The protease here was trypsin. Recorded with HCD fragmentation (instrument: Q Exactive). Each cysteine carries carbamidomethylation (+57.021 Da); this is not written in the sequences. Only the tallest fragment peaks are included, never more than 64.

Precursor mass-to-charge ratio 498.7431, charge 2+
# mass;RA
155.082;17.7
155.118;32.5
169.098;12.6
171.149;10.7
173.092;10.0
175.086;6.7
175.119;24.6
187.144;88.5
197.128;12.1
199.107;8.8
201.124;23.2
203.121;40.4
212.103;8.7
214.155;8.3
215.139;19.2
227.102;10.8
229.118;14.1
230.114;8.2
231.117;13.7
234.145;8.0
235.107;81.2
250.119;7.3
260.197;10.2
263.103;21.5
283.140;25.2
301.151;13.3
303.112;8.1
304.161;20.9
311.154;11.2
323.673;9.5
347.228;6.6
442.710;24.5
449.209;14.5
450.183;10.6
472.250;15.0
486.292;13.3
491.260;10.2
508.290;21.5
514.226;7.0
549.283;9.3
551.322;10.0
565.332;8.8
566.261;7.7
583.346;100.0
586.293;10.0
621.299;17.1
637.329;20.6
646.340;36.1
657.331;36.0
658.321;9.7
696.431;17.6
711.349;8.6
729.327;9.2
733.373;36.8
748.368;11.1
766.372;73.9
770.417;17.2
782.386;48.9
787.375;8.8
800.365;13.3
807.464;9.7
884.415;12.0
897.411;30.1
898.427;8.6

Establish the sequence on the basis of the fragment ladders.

Precursor: m/z 498.7431; charge: 2+; neutral mass: 995.472 Da.

y series, C-terminal residue first, counted from water plus a proton (19.018):
y1 175.119: +156.101 = R
y ion 508.290: +333.171 = a gap, not read here
y ion 637.329: +129.039 = E
y ion 766.372: +129.043 = E
y ion 897.411: +131.039 = M
Gap from the last y ion to MH+: 99.07 = V

The steps fix VMEE{333.171}R, where a mass stands for residues that they leave open.

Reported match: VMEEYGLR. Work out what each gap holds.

The gap of 333.171 is YGL, calculated 333.169.
The peptide's calculated mass is 995.475 Da.

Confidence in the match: 0.99
Assignments:
175.119	y_1
508.290	y_4
637.329	y_5
766.372	y_6
897.411	y_7
449.209	y_7(2+)
231.117	b_2
491.260	y_4-NH3
748.368	y_6-H2O
203.121	a_2